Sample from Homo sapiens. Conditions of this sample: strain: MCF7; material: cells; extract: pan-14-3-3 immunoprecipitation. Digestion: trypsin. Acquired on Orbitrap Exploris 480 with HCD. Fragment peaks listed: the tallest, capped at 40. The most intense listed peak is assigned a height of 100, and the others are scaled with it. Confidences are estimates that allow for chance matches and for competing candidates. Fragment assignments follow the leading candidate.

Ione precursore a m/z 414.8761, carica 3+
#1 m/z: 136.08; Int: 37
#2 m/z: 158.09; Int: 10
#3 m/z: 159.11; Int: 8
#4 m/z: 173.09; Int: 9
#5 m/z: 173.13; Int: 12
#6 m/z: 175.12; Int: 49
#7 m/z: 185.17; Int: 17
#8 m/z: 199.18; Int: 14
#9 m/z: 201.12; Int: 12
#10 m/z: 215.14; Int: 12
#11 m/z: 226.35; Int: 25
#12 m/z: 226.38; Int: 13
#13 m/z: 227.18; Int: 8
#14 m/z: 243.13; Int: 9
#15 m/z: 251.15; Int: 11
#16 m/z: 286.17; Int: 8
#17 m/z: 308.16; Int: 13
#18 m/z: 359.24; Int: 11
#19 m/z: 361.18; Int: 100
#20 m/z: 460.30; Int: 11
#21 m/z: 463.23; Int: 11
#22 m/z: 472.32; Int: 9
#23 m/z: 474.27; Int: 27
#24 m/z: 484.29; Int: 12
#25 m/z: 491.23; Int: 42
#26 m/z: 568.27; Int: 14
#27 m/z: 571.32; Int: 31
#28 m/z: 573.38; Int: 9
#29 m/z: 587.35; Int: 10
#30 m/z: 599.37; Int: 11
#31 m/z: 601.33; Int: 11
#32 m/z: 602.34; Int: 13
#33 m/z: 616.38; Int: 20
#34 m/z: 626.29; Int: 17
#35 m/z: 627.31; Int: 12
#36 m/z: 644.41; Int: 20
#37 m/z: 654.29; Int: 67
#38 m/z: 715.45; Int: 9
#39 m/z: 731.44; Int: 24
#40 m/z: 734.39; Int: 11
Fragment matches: 136.08: immonium Y, 158.09: y1-NH3, 175.12: y1, 215.14: internal EL-CO, 243.13: internal EL, 251.15: internal LH, 361.18: y3, 474.27: y4, 491.23: b4-H2O, 571.32: y5, 654.29: b5-H2O, 734.39: y6
Assignment: EELHYPLGER
Probability: 99%
Runners-up: none
Modifications: none
Elemental formula: C55H83N15O18
Theoretical neutral mass: 1241.6041 Da
Precursor mass error: +1.9 ppm
Intensity explained: 53%
Backbone bonds with an ion: 5 of 9
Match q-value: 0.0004
From protein: Reticulocalbin-2 (RCN2, Q14257)
Position in protein: 26-35
Neutral mass: 1241.606 Da
Order taken from the database: E1-H4, G8-E9